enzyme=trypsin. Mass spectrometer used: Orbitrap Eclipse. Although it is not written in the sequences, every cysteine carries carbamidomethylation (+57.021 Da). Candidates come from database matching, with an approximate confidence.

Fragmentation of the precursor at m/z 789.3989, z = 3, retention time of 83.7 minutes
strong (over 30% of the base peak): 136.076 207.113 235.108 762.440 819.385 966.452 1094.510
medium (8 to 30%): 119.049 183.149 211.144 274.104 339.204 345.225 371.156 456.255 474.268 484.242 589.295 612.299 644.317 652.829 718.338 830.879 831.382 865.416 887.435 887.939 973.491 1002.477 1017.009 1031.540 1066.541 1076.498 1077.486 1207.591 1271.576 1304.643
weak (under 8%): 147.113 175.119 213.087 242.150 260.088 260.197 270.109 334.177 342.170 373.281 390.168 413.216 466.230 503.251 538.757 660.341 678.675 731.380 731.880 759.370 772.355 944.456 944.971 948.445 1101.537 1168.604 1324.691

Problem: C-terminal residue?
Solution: That is lysine (K).

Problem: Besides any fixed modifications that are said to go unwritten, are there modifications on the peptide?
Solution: No reportable modification.

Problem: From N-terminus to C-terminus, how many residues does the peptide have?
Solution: Residue count: 22.

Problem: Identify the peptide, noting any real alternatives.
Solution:
1) AYVSGDLQAHGVHPGDPYELLK	secure

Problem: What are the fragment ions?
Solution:
- immonium Y, 136.076
- y1, 147.113
- a2, 207.113
- b2, 235.108
- int. SGD, 260.088
- y2, 260.197
- int. PGD, 270.109
- b3, 334.177
- y3, 373.281
- int. PYE, 390.168
- int. PYEL, 503.251
- y13²⁺, 731.380
- y13²⁺+i, 731.880
- y6, 762.440
- y18²⁺, 973.491
- y19²⁺, 1017.009
- y9, 1031.540
- y20²⁺, 1066.541
- b21-H2O²⁺, 1101.537
- y10, 1168.604
- y12, 1324.691
Likely also present: TGDPLQFTEDEGIR/2 at m/z 789.38, with y1 175.119, b3 274.104, y3 345.225, b4 371.156, y4 474.268, b5 484.242, y5 589.295, b6 612.299, y6 718.338, b7 759.370, y7 819.385, y8 966.452, y9 1094.510, y10 1207.591, y11 1304.643